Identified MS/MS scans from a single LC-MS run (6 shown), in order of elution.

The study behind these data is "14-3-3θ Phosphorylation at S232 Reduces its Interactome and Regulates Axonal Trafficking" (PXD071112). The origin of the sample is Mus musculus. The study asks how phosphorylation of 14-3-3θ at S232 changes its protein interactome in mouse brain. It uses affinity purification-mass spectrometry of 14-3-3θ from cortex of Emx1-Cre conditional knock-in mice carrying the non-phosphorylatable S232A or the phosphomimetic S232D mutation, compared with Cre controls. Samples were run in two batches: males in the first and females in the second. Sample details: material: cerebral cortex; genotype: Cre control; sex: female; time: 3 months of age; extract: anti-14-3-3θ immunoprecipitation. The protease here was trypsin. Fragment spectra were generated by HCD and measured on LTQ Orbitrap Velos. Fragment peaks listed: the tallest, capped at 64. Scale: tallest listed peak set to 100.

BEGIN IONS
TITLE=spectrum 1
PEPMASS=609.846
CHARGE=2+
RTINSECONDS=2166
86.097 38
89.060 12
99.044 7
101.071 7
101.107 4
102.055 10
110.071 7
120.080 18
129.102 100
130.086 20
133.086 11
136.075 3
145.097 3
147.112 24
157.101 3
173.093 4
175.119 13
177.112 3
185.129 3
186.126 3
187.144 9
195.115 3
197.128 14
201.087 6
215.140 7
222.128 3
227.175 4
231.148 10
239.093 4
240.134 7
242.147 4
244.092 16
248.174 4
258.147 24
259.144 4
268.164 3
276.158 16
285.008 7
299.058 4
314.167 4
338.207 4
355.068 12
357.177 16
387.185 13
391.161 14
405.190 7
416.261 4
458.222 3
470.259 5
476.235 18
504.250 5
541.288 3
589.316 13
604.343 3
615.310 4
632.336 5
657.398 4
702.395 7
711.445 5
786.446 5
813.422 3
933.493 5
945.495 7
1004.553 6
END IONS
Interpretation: ITAFEQLIQR, probability 99%
PTMs: none
Calculated mass: 1217.6768 Da
Measured neutral mass: 1217.677 Da
Fragment ions:
- imm L/I, 86.097
- imm Q, 101.071
- imm E, 102.055
- imm F, 120.080
- y1, 175.119
- a2, 187.144
- b2-18, 197.128
- b2, 215.140
- b3-18, 268.164
- y3, 416.261
- y5, 657.398
- y6, 786.446
- y8, 1004.553

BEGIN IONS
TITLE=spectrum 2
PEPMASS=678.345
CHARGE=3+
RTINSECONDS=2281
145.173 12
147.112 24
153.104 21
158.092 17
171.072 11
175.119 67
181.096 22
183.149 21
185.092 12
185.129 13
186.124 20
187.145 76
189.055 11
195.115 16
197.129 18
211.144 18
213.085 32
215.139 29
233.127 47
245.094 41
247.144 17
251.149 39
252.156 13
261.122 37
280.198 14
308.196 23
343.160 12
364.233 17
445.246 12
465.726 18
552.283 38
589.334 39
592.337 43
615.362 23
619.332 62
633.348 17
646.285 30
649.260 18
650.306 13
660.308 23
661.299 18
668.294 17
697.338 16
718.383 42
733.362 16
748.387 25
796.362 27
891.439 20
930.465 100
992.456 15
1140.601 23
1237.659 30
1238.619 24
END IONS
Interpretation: KYPYPM[Oxidation]PPLPDEGKTAGR, probability 90%
PTMs: oxidation on M6
Calculated mass: 2032.0088 Da
Measured neutral mass: 2032.013 Da
Fragment ions:
- y1-17, 158.092
- y1, 175.119
- b3(2+), 195.115
- PPL internal, 308.196
- b4, 552.283
- y6, 589.334
- y12(2+), 619.332
- y7, 718.383
- b6, 796.362
- y9, 930.465
- y11, 1140.601
- y12, 1237.659

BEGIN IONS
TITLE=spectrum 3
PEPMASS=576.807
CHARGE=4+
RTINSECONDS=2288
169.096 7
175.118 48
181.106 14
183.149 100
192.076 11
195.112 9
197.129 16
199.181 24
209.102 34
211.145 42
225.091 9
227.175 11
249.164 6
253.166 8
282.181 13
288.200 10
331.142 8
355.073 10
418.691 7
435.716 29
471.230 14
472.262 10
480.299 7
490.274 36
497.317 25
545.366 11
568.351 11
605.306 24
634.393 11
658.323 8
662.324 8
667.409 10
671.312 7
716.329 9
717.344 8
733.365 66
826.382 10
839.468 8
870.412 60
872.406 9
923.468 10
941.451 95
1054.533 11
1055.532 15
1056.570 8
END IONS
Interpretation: IIAPPERDM[Oxidation]LPSEGDVAPPKR, probability 90%
PTMs: oxidation on M9
Calculated mass: 2303.1944 Da
Measured neutral mass: 2303.199 Da
Fragment ions:
- y1, 175.118
- a2, 199.181
- b2, 227.175
- y4(2+), 249.164
- IAP internal, 282.181
- y4-17, 480.299
- y4, 497.317
- y5, 568.351
- y6, 667.409
- b13(2+), 733.365
- y8, 839.468
- y10, 1055.532

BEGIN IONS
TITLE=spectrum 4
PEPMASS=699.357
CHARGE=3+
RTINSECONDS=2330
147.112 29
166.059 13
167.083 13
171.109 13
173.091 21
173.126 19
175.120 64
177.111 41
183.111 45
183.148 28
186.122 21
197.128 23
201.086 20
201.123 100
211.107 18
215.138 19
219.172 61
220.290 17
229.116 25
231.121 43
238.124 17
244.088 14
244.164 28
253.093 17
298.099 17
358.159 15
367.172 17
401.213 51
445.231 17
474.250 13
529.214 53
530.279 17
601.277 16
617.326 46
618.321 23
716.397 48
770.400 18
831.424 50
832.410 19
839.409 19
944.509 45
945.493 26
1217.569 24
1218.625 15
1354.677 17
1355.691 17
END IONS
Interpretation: EVAEQGKHC[Carbamidomethyl]ILDVSANAVR, probability 90%
PTMs: carbamidomethylation on C9
Calculated mass: 2095.0480 Da
Measured neutral mass: 2095.049 Da
Fragment ions:
- y1, 175.120
- a2, 201.123
- b2-18, 211.107
- b2, 229.116
- y6, 617.326
- y7, 716.397
- y14(2+), 770.400
- y8, 831.424
- y9, 944.509
- y12, 1354.677
- y12+i, 1355.691

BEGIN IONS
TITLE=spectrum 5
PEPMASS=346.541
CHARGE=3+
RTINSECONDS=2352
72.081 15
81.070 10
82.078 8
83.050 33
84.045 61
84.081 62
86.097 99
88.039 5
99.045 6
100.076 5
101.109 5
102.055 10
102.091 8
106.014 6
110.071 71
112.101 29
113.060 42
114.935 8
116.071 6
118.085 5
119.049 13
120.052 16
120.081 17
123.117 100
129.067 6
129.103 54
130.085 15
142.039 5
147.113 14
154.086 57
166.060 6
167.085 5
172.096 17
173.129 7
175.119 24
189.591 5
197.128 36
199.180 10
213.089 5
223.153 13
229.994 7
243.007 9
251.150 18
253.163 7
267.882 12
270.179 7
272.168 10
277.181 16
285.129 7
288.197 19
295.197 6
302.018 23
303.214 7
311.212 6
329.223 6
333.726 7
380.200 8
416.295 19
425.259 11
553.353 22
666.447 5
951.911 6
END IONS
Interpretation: EEILHLRK, probability 98%
PTMs: none
Calculated mass: 1036.6029 Da
Measured neutral mass: 1036.601 Da
Fragment ions:
- imm E-18, 84.045
- imm K-17, 84.081
- imm L/I, 86.097
- a1, 102.055
- imm H, 110.071
- y1-18, 129.103
- y1-17, 130.085
- y1, 147.113
- y4(2+), 277.181
- y2, 303.214
- y5(2+), 333.726
- y3, 416.295
- y4, 553.353
- y5, 666.447

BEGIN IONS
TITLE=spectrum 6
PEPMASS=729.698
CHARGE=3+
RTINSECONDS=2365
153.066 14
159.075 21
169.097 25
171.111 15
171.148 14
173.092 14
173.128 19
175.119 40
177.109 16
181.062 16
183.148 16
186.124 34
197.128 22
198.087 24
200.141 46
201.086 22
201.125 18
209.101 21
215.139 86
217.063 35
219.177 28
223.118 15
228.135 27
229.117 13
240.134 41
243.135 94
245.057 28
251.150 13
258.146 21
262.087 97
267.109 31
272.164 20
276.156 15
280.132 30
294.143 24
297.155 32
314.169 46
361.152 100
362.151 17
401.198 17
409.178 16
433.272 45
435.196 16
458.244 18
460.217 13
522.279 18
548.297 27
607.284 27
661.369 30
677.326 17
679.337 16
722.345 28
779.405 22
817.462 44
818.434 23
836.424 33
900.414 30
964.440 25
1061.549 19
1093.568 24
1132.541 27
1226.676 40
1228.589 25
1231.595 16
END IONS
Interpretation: M[Oxidation]NVVVSALEASGLGPSHLDM[Oxidation]K, probability 90%
PTMs: oxidation on M1 and oxidation on M20
Calculated mass: 2186.0711 Da
Measured neutral mass: 2186.072 Da
Fragment ions:
- b2-64, 198.087
- b2-17, 245.057
- b2, 262.087
- y2, 294.143
- b3-64, 297.155
- b3, 361.152
- y3, 409.178
- b4, 460.217
- y13(2+), 679.337
- y7-64, 779.405
- y8-64, 836.424
- y8, 900.414
- y12, 1228.589